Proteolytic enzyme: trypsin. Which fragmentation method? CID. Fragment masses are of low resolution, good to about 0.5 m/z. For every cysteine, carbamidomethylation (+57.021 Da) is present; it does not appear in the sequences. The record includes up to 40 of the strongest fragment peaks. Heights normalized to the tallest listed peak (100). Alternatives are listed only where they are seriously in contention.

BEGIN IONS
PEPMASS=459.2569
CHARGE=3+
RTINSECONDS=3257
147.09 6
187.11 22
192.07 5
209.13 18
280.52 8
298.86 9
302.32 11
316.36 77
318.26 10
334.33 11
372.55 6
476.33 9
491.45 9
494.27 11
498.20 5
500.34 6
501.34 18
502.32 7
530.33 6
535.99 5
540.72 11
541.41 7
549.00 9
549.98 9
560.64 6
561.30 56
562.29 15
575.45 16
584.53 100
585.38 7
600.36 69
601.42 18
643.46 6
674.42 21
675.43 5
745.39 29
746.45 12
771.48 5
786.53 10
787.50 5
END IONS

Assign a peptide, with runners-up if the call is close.
- AHATIHALPSVMK: firm

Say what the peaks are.
y1 at 147.09; b2 at 209.13; b6^2 at 316.36; b5-H2O at 476.33; b10-H2O^2 at 491.45; b5 at 494.27; y9^2 at 498.20; b10^2 at 500.34; y10^2 at 549.00; y5 at 561.30; y5 13C at 562.29; y11-H2O^2 at 575.45; y11^2 at 584.53; y6 at 674.42; y6 13C at 675.43; y7 at 745.39; y7 13C at 746.45

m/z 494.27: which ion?
The peak at m/z 494.27 comes from b5, that is, the first 5 residues (AHATI), charge 1+.

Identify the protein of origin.
Phosphoglycerate kinase (pgk, P62410, Bdellovibrio bacteriovorus), residues 157 to 169.

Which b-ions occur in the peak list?
b2, b5, b6 and b10.